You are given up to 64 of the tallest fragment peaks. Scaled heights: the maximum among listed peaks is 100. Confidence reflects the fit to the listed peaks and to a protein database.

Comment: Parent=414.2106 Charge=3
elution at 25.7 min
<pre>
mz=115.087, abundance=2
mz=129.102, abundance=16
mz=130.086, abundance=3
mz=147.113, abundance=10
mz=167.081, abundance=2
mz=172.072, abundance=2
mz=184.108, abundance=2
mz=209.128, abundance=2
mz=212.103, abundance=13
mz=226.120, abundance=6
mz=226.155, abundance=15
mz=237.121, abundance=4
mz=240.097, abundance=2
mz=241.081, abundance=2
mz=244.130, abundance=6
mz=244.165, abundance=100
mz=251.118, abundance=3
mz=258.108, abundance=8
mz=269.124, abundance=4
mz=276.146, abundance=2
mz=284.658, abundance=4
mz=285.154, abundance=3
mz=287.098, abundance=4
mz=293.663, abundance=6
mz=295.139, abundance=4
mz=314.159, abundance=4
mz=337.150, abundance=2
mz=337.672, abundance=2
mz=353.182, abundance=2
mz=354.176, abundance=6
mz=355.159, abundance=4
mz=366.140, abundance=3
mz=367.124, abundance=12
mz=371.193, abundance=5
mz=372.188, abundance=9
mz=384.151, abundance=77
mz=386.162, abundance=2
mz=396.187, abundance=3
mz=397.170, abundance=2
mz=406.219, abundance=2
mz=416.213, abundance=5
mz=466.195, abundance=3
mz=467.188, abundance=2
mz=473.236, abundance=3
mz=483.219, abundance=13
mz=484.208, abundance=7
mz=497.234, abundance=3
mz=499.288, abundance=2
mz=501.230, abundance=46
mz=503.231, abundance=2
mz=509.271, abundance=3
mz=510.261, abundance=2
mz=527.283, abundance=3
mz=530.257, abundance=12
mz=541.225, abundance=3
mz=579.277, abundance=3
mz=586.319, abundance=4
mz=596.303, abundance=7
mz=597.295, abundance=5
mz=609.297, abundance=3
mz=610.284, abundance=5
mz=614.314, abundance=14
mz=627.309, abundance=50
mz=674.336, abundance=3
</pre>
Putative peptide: DKQELPNGDPK (confident, 99%)
Calculated mass: 1239.6095 Da | Error: +0.4 ppm | Source protein: Protein naked cuticle homolog 2 (NKD2, Q969F2) | Organism: Homo sapiens | Measured neutral mass: 1239.610 Da
Marked peaks:
mz,ion
244.165,y2
384.151,int(PNGD)
627.309,y6
501.230,b4
129.102,y1-18
226.155,y2-18
614.314,b5
483.219,b4-18
212.103,int(PN)
530.257,y5
147.113,y1
372.188,b3
258.108,int(QE)
596.303,b5-18
484.208,b4-17
244.130,b2
226.120,b2-18
354.176,b3-18
610.284,y6-17
416.213,y4
371.193,int(QEL)
586.319,a5
314.159,y6^2
269.124,int(PNG)
287.098,int(NGD)
355.159,b3-17
251.118,b4^2
130.086,y1-17
609.297,y6-18
473.236,a4
353.182,int(QEL-18)
240.097,int(QE-18)
172.072,int(NG)
184.108,int(PN-28)
499.288,int(KQEL)

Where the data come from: Organism of origin: Homo sapiens. For digestion, trypsin was used. Tandem mass spectra were obtained by HCD.